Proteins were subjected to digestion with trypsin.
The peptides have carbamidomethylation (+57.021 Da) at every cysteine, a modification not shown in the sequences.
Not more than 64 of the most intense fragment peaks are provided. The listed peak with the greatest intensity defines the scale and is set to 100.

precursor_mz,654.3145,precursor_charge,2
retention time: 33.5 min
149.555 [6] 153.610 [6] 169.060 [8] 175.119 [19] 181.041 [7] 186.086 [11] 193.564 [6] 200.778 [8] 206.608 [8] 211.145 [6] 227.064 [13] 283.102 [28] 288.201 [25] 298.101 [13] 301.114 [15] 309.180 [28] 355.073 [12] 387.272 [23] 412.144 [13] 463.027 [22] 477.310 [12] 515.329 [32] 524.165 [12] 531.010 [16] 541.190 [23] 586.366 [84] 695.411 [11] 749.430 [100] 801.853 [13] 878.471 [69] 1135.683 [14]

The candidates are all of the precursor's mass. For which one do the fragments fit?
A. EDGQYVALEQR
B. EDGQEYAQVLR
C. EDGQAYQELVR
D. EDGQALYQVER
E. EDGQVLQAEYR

(B)

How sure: 99%
Annotation: {"175.119": "y1", "186.086": "int GQ", "227.064": "b2-H2O", "288.201": "y2", "301.114": "int DGQ", "387.272": "y3", "412.144": "b4-H2O", "515.329": "y4", "541.190": "b5-H2O", "586.366": "y5", "749.430": "y6", "878.471": "y7"}